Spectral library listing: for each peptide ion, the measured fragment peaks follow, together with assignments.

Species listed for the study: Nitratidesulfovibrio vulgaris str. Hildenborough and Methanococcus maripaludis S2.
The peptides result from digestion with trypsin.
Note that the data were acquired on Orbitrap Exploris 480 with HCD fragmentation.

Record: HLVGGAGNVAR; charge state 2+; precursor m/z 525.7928
922.468 ... 35.39%, 913.527 ... 26.68% y10, 840.472 ... 2.21%, 800.441 ... 100.00% y9, 794.372 ... 46.09%, 790.425 ... 2.28%, 783.445 ... 6.80%, 776.362 ... 2.79%
701.373 ... 41.76% y8, 665.329 ... 12.19%, 644.354 ... 6.15% y7, 630.310 ... 2.49%, 536.285 ... 5.41%, 517.274 ... 22.09%, 516.788 ... 8.12% precursor-H2O 2+, 516.304 ... 3.44%
509.265 ... 2.79%, 507.798 ... 7.30%, 474.256 ... 2.66%, 469.266 ... 3.41%, 461.738 ... 14.33%, 453.227 ... 3.87%, 421.258 ... 8.13%, 392.228 ... 3.08%
386.242 ... 2.78%, 350.222 ... 6.92% b3, 332.210 ... 13.10% b3-H2O, 295.185 ... 2.71%, 288.205 ... 5.14%, 257.197 ... 4.78%, 251.151 ... 43.92% b2, 223.156 ... 38.18% a2
178.135 ... 2.51%, 175.120 ... 12.45% y1, 147.113 ... 6.04%, 138.067 ... 2.76%, 130.086 ... 3.33%, 129.103 ... 30.05%, 110.072 ... 34.40% immonium H, 101.108 ... 2.69%
Assignment confidence: 0.99

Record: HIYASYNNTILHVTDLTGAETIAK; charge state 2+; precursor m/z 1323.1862
1526.811 ... 23.74%, 1468.810 ... 41.04% y14, 1427.712 ... 18.83% b12, 1356.741 ... 13.69%, 1355.716 ... 57.87% y13, 1314.186 ... 74.86% precursor-H2O 2+, 1305.672 ... 25.18%, 1301.663 ... 15.04%
1290.657 ... 43.47% b11, 1254.654 ... 15.15% y23 2+, 1250.134 ... 53.54% b23 2+, 1218.660 ... 26.82% y12, 1214.606 ... 29.53% b22 2+, 1205.615 ... 37.61% b22-H2O 2+, 1198.114 ... 100.00% y22 2+, 1177.565 ... 36.29% b10
1159.553 ... 15.84% b10-H2O, 1158.076 ... 40.45% b21 2+, 1149.070 ... 51.34% b21-H2O 2+, 1119.593 ... 47.08% y11, 1107.564 ... 30.59% b20 2+, 1064.482 ... 20.21% b9, 1043.031 ... 14.57% b19 2+, 1018.543 ... 17.58% y10
963.436 ... 16.99% b8, 903.517 ... 42.51% y9, 849.389 ... 14.42% b7, 790.438 ... 28.37% y8, 717.339 ... 14.40% b6-H2O, 689.386 ... 28.27% y7, 561.328 ... 19.73% y5, 485.249 ... 29.97% b4
432.282 ... 30.49% y4, 414.213 ... 26.82% b3, 396.207 ... 22.55% b3-H2O, 251.150 ... 47.06% b2, 223.156 ... 36.04% a2, 147.083 ... 24.95%, 147.027 ... 26.59%, 110.072 ... 21.50% immonium H
Assignment confidence: 0.99

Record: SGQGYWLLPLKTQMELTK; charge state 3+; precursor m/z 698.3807
1301.758 ... 12.70% y11, 1188.669 ... 77.39% y10, 978.527 ... 15.53% y8, 911.508 ... 36.69% y15 2+ 13C, 911.014 ... 28.93% y15 2+, 897.452 ... 19.70%, 896.962 ... 16.36%, 878.446 ... 19.24%
850.436 ... 27.49% y7, 800.963 ... 35.99% y13 2+, 786.446 ... 12.49%, 708.425 ... 17.92%, 702.385 ... 13.95%, 651.384 ... 28.49% y11 2+, 644.362 ... 18.66%, 621.335 ... 15.15% y5
594.839 ... 62.60% y10 2+, 520.256 ... 15.89% int. GYWL, 407.170 ... 25.54% int. GYW, 303.215 ... 29.03%, 300.172 ... 18.20% int. WL, 272.175 ... 12.90% int. WL-CO, 201.124 ... 13.65%, 199.182 ... 17.08%
186.125 ... 14.03%, 175.120 ... 19.58%, 173.129 ... 19.04%, 171.150 ... 14.47%, 159.093 ... 20.08% immonium W, 157.134 ... 15.58%, 147.113 ... 23.41% y1, 145.062 ... 17.94% b2
136.076 ... 66.65% immonium Y, 129.103 ... 100.00% y1-H2O, 120.081 ... 71.58%, 117.066 ... 13.13% a2, 110.072 ... 16.28%, 104.054 ... 13.15% immonium M, 102.055 ... 20.56% immonium E, 101.071 ... 42.16% immonium Q
Assignment confidence: 0.99

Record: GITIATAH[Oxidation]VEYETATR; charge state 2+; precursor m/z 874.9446
1477.745 ... 9.93% y13, 1364.651 ... 93.99% y12, 1346.641 ... 13.84% y12-H2O, 1293.613 ... 100.00% y11, 1192.563 ... 40.62% y10, 1152.574 ... 24.64%, 1121.528 ... 30.81% y9, 1104.501 ... 27.05% y9-NH3
1005.506 ... 20.65%, 968.471 ... 19.03% y8, 929.456 ... 22.68%, 928.451 ... 18.78%, 921.456 ... 39.46%, 920.453 ... 21.45%, 869.403 ... 19.35% y7, 865.950 ... 22.22% precursor-H2O 2+
865.445 ... 10.17%, 827.419 ... 9.96%, 820.479 ... 22.24%, 819.476 ... 19.63%, 804.394 ... 50.41%, 775.399 ... 12.33%, 740.360 ... 24.09% y6, 730.368 ... 12.80% y13-H2O 2+
673.824 ... 40.71% y12-H2O 2+, 647.310 ... 22.38% y11 2+, 635.331 ... 13.10%, 577.296 ... 15.10% y5, 448.254 ... 16.84% y4, 438.273 ... 10.06% b5-H2O, 367.236 ... 24.89% b4-H2O, 343.200 ... 12.31%
325.189 ... 11.62%, 272.162 ... 52.69% b3, 254.151 ... 31.24% b3-H2O, 187.145 ... 14.83%, 175.120 ... 16.61% y1, 171.114 ... 13.97% b2, 143.118 ... 14.07% a2, 129.103 ... 13.74%
Assignment confidence: 0.90